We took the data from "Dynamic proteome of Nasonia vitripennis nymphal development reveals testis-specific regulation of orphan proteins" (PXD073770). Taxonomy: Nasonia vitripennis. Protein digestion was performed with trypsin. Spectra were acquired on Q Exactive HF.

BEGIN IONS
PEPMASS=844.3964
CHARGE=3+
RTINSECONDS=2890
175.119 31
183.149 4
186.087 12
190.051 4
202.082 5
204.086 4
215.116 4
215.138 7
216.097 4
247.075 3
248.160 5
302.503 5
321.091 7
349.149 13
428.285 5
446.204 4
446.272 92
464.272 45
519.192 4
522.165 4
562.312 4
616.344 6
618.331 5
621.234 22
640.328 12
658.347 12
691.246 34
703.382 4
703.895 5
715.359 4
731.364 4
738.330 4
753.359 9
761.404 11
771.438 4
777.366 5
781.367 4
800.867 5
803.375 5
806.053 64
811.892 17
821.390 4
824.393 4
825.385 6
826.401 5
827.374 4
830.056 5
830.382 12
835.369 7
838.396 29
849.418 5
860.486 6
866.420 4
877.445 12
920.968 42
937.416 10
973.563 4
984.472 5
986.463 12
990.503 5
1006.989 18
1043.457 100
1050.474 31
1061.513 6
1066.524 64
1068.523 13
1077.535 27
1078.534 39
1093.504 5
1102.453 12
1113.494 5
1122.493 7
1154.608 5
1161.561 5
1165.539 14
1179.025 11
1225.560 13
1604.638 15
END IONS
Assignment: DSC[Carbamidomethyl]RGDSGGPLMQQDRLPDGTLR (90%)
Intensity explained: 52%; Backbone bonds with an ion: 11 of 22; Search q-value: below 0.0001; Species: Nasonia vitripennis; Order not fixed by the main ion series: S2-R4, G5-D6, G8-L11, M12-D15, P18-D19, G20-T21
Marked peaks: 175.119 -> y1 | 446.272 -> y4 | 658.347 -> y6 | 771.438 -> y7 | 464.272 -> y8(2+) | 715.359 -> y12(2+) | 877.445 -> y16(2+) | 920.968 -> y17(2+) | 1006.989 -> y19(2+) | 806.053 -> y22(3+) | 519.192 -> b4 | 691.246 -> b6 | 1102.453 -> b11 | 1604.638 -> b15 | 937.416 -> b17(2+) | 1043.457 -> b19(2+) | 1122.493 -> b21(2+) | 1179.025 -> b22(2+) | 1113.494 -> b21-18(2+) | 838.396 -> p-18(3+) | 202.082 -> SGG internal | 215.138 -> TL internal